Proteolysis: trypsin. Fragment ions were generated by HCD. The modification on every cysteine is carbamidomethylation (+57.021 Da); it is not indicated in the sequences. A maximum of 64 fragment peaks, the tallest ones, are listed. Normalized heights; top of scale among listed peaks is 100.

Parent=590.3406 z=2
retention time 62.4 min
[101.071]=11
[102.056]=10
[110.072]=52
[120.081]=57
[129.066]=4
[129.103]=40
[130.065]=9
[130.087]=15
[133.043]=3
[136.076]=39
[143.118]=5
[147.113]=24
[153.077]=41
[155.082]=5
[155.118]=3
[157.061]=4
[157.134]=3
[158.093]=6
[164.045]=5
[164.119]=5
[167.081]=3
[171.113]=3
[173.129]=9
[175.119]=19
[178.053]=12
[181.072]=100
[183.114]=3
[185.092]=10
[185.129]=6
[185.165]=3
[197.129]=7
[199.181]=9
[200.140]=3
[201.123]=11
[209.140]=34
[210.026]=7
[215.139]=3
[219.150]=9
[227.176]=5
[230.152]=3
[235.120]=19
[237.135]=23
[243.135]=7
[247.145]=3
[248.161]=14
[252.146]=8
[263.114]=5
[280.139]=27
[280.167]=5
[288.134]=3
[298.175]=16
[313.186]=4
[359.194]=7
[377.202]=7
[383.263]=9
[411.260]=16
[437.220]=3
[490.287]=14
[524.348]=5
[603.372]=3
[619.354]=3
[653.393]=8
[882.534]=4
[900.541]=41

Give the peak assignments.
147.11 (y1 +K), 248.16 (y2 +T), 377.20 (y3 +E), 490.29 (y4 +L), 603.37 (y5 +I), 900.54 (y8 +PSL), 181.07 (b1 +[Carbamyl]-H), 280.14 (b2 +V), 129.10 (y1-H2O), 130.09 (y1-NH3), 230.15 (y2-H2O), 359.19 (y3-H2O), 882.53 (y8-H2O), 153.08 (a1), 252.15 (a2), 167.08 (int. PS-H2O), 173.13 (int. SL-CO), 183.11 (int. SL-H2O), 185.09 (int. PS), 197.13 (int. VP), 199.18 (int. LI-CO), 201.12 (int. SL), 215.14 (int. LE-CO), 227.18 (int. LI), 243.14 (int. LE), 280.17 (int. PSL-H2O), 298.18 (int. PSL), 411.26 (int. PSLI), 524.35 (int. PSLIL), 102.06 (imm(E)), 110.07 (imm(H))

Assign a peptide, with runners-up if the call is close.
[Carbamyl]-HVPSLILETK (prob. 0.99)